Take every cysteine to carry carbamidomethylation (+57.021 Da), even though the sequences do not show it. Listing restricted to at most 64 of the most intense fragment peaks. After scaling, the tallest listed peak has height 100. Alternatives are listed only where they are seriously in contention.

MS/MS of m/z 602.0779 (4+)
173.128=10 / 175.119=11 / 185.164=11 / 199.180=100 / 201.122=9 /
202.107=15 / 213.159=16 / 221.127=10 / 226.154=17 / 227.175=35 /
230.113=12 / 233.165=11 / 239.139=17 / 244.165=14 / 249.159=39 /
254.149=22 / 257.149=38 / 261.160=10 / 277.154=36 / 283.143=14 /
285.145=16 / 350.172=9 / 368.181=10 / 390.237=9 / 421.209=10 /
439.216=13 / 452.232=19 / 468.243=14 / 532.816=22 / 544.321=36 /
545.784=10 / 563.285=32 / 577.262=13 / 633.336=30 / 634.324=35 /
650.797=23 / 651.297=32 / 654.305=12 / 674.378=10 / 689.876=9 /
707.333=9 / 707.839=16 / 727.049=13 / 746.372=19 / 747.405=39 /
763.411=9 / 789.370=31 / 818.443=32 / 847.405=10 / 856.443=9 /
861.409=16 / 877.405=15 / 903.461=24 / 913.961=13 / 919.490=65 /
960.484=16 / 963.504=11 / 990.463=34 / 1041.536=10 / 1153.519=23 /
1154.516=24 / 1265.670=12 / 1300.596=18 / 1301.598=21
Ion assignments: 903.46 (y8); 452.23 (y8^2); 1265.67 (y11); 633.34 (y11^2); 689.88 (y12^2); 763.41 (y13^2); 856.44 (y15^2); 913.96 (y16^2); 963.50 (y17^2); 1041.54 (y19^2); 727.05 (y20^3); 227.18 (b2); 789.37 (y7-NH3); 674.38 (b13-H2O^2); 199.18 (a2); 254.15 (internal PGV); 468.24 (internal PQEL)
Top hit: IIPGVVDGEFLPKHPQELMASK [fairly confident]
Formula: C110H177N27O31S
Bonds covered: 9 of 21
Species: Mus musculus
Observed mass: 2404.282 Da
Order taken from the database: G4-V5, G8-E9, P12-H14, P15-K22

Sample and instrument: This one is from Mus musculus. Proteins were cut into peptides with trypsin. The spectra were recorded with HCD fragmentation.